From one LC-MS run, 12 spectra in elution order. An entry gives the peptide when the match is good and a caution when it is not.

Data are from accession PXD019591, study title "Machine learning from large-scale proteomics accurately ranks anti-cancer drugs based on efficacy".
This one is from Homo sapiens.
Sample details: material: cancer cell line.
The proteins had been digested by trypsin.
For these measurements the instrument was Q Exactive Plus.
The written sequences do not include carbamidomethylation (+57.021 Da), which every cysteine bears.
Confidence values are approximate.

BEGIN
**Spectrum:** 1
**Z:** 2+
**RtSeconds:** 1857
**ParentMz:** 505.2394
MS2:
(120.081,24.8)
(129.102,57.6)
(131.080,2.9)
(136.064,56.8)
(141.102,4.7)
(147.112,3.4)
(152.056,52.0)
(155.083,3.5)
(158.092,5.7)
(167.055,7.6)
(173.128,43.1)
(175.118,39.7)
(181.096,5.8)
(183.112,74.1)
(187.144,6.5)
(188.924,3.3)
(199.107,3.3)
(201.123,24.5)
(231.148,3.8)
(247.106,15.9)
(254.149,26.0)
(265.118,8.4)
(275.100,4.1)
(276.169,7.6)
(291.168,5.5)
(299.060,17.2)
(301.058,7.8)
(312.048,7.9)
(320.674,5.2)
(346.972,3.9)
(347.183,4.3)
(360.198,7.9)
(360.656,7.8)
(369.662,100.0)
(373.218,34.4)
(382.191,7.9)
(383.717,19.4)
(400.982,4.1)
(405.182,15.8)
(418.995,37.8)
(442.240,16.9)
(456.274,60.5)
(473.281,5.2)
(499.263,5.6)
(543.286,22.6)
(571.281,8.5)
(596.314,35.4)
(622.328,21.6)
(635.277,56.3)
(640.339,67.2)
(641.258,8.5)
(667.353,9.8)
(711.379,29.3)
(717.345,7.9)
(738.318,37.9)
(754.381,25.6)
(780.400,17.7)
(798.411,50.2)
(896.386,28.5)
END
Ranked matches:
1. ISAPTS[Phospho]PTR, probability 0.98
Elemental formula: C39H69N12O17P
Theoretical neutral mass: 1008.4641 Da
From protein: Mitochondrial dynamics protein MIEF1 (MIEF1, Q9NQG6)
Protein's organism: Homo sapiens
Interpreted peaks: {"y1-NH3+": 158.09, "a2+": 173.13, "y1+": 175.12, "internal-PT-H2O": 181.10, "b2-H2O+": 183.11, "internal-PT": 199.11, "b2+": 201.12, "b3-H2O+": 254.15, "y2+": 276.17, "y6-H3PO4++": 320.67, "y6-H2O++": 360.66, "y6++": 369.66, "y3+": 373.22, "y7++": 405.18, "y4-H3PO4+": 442.24, "y5-H3PO4+": 543.29, "y6-H3PO4+": 640.34, "y5+": 641.26, "y7-H3PO4+": 711.38, "y6+": 738.32, "y8-H3PO4+": 798.41, "y8+": 896.39}

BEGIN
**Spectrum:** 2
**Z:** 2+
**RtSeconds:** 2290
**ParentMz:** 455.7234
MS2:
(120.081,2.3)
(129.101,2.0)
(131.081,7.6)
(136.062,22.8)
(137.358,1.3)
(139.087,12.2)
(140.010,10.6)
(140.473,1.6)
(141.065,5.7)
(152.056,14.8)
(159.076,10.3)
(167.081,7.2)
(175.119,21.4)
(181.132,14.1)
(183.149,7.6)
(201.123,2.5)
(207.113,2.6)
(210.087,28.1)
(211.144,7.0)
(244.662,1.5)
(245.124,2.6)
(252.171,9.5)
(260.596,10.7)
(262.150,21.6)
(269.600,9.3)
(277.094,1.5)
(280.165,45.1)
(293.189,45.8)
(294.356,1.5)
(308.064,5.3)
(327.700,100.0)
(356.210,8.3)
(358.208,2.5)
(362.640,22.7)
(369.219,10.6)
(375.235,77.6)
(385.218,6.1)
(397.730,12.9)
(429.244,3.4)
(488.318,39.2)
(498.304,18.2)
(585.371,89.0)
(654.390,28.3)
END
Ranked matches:
1. GTS[Phospho]PLLSR, probability 0.99
Elemental formula: C35H64N11O15P
Theoretical neutral mass: 909.4321 Da
From protein: La-related protein 6 (LARP6, Q9BRS8)
Protein's organism: Homo sapiens
Interpreted peaks: {"a2+": 131.08, "b2-H2O+": 141.07, "b2+": 159.08, "y1+": 175.12, "internal-PL-CO": 183.15, "internal-LS": 201.12, "internal-PL": 211.14, "y4++": 244.66, "y2-NH3+": 245.12, "y2+": 262.15, "y5++": 293.19, "b3-H2O+": 308.06, "y6-H3PO4++": 327.70, "y3-NH3+": 358.21, "y3+": 375.24, "y4+": 488.32, "y5+": 585.37, "y6-H3PO4+": 654.39}

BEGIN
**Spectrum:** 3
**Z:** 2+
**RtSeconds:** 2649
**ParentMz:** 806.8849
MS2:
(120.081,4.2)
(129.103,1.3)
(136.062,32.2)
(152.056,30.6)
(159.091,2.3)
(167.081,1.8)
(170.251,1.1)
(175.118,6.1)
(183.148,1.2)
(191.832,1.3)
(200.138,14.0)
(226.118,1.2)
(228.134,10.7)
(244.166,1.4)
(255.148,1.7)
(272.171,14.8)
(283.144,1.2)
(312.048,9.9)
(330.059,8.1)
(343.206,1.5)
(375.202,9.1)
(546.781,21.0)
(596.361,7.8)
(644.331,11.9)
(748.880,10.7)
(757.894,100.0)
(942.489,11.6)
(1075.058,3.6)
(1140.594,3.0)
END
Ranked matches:
1. NIFYSGPAS[Phospho]PARPR, probability 0.70
2. NIFYS[Phospho]GPASPARPR, probability 0.10
3. none of these, probability 0.20
The doubt is over which residue is modified.
Interpreted peaks under the best match: {"immonium F": 120.08, "y1+": 175.12, "a2+": 200.14, "internal-GPA": 226.12, "b2+": 228.13, "y2+": 272.17, "b3+": 375.20, "y5+": 596.36, "y12-H3PO4++": 644.33, "prec-H3PO4++": 757.89, "y11-H3PO4+": 1140.59}

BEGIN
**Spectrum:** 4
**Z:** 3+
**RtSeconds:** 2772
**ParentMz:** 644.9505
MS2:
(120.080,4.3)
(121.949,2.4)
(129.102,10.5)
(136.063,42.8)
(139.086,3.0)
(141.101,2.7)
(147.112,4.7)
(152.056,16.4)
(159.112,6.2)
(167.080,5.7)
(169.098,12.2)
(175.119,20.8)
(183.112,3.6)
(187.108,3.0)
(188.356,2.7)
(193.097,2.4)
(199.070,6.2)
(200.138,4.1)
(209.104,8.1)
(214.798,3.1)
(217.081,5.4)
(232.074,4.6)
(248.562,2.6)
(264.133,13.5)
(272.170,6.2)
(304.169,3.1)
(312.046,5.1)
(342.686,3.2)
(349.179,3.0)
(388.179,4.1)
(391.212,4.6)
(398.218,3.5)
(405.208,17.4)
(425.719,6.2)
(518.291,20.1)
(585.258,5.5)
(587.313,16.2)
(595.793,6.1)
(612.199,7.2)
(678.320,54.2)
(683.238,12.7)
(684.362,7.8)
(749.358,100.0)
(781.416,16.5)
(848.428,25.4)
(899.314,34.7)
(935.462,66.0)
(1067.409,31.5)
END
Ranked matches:
1. KGSSGN[Deamidated]AS[Phospho]EVSVACLTER, probability 0.90
Elemental formula: C73H126N23O34PS
Theoretical neutral mass: 1931.8296 Da
From protein: Cytospin-A (SPECC1L, Q69YQ0)
Protein's organism: Homo sapiens
Interpreted peaks: {"internal-VS-CO": 159.11, "b2-NH3+": 169.10, "y1+": 175.12, "internal-VS": 187.11, "b5++": 209.10, "internal-AC": 232.07, "y3-NH3+": 388.18, "y3+": 405.21, "y4+": 518.29, "b7-H2O+": 585.26, "y5+": 678.32, "y6+": 749.36, "y7+": 848.43, "b9+": 899.31, "y8+": 935.46, "b11-H2O+": 1067.41}

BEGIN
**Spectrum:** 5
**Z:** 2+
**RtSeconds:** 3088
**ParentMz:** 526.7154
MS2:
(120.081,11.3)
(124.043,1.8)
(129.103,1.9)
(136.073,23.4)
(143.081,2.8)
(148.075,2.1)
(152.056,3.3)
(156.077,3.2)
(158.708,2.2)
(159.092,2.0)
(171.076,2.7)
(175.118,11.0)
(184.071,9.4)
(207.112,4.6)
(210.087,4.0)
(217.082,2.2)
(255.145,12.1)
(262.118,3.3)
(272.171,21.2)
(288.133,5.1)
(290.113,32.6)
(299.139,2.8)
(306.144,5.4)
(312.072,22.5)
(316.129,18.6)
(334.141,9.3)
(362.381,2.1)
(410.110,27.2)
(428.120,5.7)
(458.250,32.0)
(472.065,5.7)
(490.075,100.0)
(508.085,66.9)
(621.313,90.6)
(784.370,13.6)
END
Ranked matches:
1. S[Phospho]TYYWPR, probability 0.70
2. ST[Phospho]YYWPR, probability 0.25
The doubt is over which residue is modified.
Interpreted peaks under the best match: {"immonium Y": 136.07, "immonium W": 159.09, "b2-H3PO4+": 171.08, "y1+": 175.12, "y2-NH3+": 255.15, "y2+": 272.17, "b3-H3PO4+": 334.14, "y3+": 458.25, "y4+": 621.31, "y5+": 784.37}

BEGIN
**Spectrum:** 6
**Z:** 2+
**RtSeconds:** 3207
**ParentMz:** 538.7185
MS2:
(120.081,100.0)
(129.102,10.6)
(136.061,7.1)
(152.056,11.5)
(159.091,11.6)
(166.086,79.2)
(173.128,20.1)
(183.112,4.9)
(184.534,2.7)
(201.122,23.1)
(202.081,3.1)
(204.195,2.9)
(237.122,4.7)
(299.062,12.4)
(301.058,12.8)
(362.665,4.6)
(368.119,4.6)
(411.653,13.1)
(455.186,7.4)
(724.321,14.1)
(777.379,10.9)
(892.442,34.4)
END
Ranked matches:
1. SLS[Phospho]PSSNSAF, probability 0.40
2. SLSPS[Phospho]SNSAF, probability 0.05
3. SLSPSS[Phospho]NSAF, probability 0.05
4. none of these, probability 0.50
The doubt is over which residue is modified.
Interpreted peaks under the best match: {"immonium F": 120.08, "y1+": 166.09, "a2+": 173.13, "b2-H2O+": 183.11, "b2+": 201.12, "internal-SN": 202.08, "y2+": 237.12, "b3+": 368.12}

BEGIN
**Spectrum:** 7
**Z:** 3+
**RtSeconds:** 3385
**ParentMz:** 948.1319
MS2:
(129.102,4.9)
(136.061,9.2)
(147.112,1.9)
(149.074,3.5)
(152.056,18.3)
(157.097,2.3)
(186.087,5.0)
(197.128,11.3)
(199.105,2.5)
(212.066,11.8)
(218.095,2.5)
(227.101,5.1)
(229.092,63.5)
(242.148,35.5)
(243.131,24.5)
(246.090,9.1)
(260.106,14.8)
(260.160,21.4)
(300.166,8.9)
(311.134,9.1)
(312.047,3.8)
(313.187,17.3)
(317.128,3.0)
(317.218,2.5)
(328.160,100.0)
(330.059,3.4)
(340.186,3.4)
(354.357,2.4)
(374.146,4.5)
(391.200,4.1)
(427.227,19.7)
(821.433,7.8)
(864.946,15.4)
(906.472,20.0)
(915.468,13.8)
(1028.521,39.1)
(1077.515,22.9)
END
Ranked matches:
1. NNVVPSKPGAS[Phospho]AISHTVSTPELANMQL, probability 0.25
2. NNVVPSKPGASAIS[Phospho]HTVSTPELANMQL, probability 0.20
3. NNVVPS[Phospho]KPGASAISHTVSTPELANMQL, probability 0.20
4. NNVVPSKPGASAISHT[Phospho]VSTPELANMQL, probability 0.10
5. none of these, probability 0.25
The doubt is over which residue is modified.
Interpreted peaks under the best match: {"internal-AN": 186.09, "internal-VP": 197.13, "internal-TP": 199.11, "b2-NH3+": 212.07, "internal-NM-CO": 218.10, "internal-PE": 227.10, "b2+": 229.09, "y2-H2O+": 242.15, "y2-NH3+": 243.13, "internal-NM": 246.09, "internal-MQ": 260.11, "y2+": 260.16, "a3+": 300.17, "b3-NH3+": 311.13, "internal-NVV": 313.19, "internal-ANM": 317.13, "b3+": 328.16, "internal-PEL": 340.19, "internal-NMQ": 374.15, "y3+": 391.20, "b4+": 427.23, "b17-H3PO4++": 821.43, "b18-H3PO4++": 864.95, "y8+": 915.47, "b21-H3PO4++": 1028.52, "b21++": 1077.52}

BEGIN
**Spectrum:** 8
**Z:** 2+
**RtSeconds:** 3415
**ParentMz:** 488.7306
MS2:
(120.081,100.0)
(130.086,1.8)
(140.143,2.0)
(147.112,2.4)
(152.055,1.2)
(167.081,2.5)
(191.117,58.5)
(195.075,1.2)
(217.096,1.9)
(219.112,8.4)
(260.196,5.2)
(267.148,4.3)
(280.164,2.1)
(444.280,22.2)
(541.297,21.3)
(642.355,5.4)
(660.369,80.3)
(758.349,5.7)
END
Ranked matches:
1. AFFS[Phospho]PSLK, probability 0.99
Elemental formula: C44H66N9O14P
Theoretical neutral mass: 975.4467 Da
From protein: Uncharacterized protein KIAA0930 (KIAA0930, Q6ICG6)
Protein's organism: Homo sapiens
Interpreted peaks: {"immonium F": 120.08, "y1-NH3+": 130.09, "y1+": 147.11, "a2+": 191.12, "b2+": 219.11, "y2+": 260.20, "y4+": 444.28, "y6-H3PO4+": 660.37, "y6+": 758.35}

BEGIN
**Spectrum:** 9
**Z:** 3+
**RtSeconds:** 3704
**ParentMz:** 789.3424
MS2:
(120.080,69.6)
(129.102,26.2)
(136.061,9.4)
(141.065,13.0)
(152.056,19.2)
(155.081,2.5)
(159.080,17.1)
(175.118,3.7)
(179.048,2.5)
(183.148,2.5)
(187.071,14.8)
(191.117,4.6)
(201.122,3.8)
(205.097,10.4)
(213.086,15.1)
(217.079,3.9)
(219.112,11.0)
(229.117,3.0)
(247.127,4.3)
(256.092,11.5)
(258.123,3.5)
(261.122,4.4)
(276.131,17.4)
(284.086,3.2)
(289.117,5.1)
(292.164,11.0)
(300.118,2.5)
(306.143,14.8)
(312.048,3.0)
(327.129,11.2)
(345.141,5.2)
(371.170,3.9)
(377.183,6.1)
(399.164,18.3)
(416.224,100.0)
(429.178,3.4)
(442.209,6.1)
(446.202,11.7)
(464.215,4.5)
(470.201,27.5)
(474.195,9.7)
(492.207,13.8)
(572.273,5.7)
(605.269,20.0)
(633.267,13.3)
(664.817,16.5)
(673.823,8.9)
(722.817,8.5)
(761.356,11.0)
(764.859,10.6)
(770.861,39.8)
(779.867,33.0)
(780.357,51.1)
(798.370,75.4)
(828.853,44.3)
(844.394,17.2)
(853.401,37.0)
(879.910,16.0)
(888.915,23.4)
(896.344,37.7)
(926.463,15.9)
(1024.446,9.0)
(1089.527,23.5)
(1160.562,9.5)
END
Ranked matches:
1. ADTGFAFPDWAYKPESS[Phospho]PGSR, probability 0.80
2. ADTGFAFPDWAYKPES[Phospho]SPGSR, probability 0.20
The doubt is over which residue is modified.
From protein: ETS domain-containing transcription factor ERF (ERF, P50548)
Protein's organism: Homo sapiens
Interpreted peaks under the best match: {"immonium F": 120.08, "internal-PG": 155.08, "y1+": 175.12, "b2+": 187.07, "internal-FA-CO": 191.12, "internal-GF": 205.10, "internal-PD": 213.09, "internal-DT": 217.08, "internal-FA": 219.11, "internal-WA": 258.12, "internal-GFA": 276.13, "internal-YK": 292.16, "internal-TGF": 306.14, "b4-H2O+": 327.13, "b4+": 345.14, "internal-TGFA": 377.18, "internal-PDW": 399.16, "y4+": 416.22, "a5+": 464.22, "internal-PDWA": 470.20, "b5-H2O+": 474.20, "b5+": 492.21, "y6-H3PO4+": 572.27, "internal-PDWAY": 633.27, "y12-H3PO4++": 673.82, "y12++": 722.82, "internal-PDWAYK": 761.36, "y14-H3PO4++": 779.87, "y8-H3PO4+": 798.37, "y14++": 828.85, "y15-H3PO4++": 853.40, "y16-H3PO4++": 888.92, "y8+": 896.34, "y9-H3PO4+": 926.46, "y9+": 1024.45, "y10-H3PO4+": 1089.53, "y11-H3PO4+": 1160.56}

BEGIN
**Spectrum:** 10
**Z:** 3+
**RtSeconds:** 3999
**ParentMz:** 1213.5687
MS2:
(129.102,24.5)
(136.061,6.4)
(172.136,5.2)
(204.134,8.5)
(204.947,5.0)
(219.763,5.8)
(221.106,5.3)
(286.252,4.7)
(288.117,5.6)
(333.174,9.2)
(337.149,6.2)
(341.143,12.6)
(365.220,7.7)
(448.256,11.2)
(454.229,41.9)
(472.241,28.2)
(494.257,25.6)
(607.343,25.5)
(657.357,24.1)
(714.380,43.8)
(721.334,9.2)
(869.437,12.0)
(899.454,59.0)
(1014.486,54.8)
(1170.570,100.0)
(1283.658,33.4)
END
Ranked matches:
1. EDKVPGPLEIPS[Phospho]GMEDAGPGADIIGVN[Deamidated]GQGPNLEGK, probability 0.90
Elemental formula: C152H245N40O59PS
Theoretical neutral mass: 3637.6859 Da
From protein: Nestin (NES, P48681)
Protein's organism: Homo sapiens
Interpreted peaks: {"y1-H2O+": 129.10, "y2+": 204.13, "y3+": 333.17, "internal-DAGP": 341.14, "internal-PGPL": 365.22, "b4-H2O+": 454.23, "b4+": 472.24, "internal-PGPLE": 494.26, "internal-PGPLEI": 607.34, "y6+": 657.36, "y7+": 714.38, "y9+": 899.45, "y10+": 1014.49, "y12+": 1170.57, "y13+": 1283.66}

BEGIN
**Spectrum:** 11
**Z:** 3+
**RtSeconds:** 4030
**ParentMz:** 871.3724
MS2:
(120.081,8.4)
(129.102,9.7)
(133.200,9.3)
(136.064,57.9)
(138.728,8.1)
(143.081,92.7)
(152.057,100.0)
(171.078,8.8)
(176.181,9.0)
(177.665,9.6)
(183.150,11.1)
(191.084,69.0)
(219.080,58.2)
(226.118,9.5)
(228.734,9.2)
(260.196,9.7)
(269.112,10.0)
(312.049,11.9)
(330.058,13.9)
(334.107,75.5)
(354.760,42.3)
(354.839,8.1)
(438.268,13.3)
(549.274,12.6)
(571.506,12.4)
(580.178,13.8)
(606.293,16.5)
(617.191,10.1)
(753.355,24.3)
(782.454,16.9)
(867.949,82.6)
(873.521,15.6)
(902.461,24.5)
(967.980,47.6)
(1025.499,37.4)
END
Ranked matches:
1. SMDMDMS[Phospho]PLRPQNYLFGCELK, probability 0.99
Elemental formula: C108H171N28O37PS4
Theoretical neutral mass: 2611.0980 Da
From protein: Nucleophosmin (NPM1, P06748)
Protein's organism: Homo sapiens
Interpreted peaks: {"immonium F": 120.08, "y1-H2O+": 129.10, "a2+": 191.08, "b2+": 219.08, "internal-PQ": 226.12, "y2+": 260.20, "b3+": 334.11, "y4+": 549.27, "b5+": 580.18, "y5+": 606.29, "y6+": 753.36, "y14++": 867.95, "y15-H3PO4++": 902.46, "y16-H3PO4++": 967.98, "y17-H3PO4++": 1025.50}

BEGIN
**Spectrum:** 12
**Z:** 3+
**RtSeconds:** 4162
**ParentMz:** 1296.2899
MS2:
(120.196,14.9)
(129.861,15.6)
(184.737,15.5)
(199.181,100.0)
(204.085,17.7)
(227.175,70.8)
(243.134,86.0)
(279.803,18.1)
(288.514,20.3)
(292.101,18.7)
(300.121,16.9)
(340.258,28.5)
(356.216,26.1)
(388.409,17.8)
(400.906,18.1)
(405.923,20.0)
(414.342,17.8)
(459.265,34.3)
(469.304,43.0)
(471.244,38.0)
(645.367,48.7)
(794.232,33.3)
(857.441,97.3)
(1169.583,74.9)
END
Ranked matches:
1. LILELDPTFEPIPTHM[Oxidation]NALGSQANGSVS[Phospho]PDSVGGGLR selected as M+1, probability 0.45
2. LILELDPTFEPIPTHM[Oxidation]NALGSQANGS[Phospho]VSPDSVGGGLR selected as M+1, probability 0.10
3. none of these, probability 0.45
The doubt is over which residue is modified.
Interpreted peaks under the best match: {"a2+": 199.18, "b2+": 227.18, "internal-LE": 243.13, "internal-PDS": 300.12, "b3+": 340.26, "internal-ILE": 356.22, "y5+": 459.27, "b4+": 469.30, "internal-LELD": 471.24, "y7+": 645.37, "y9+": 857.44, "y13-H3PO4+": 1169.58}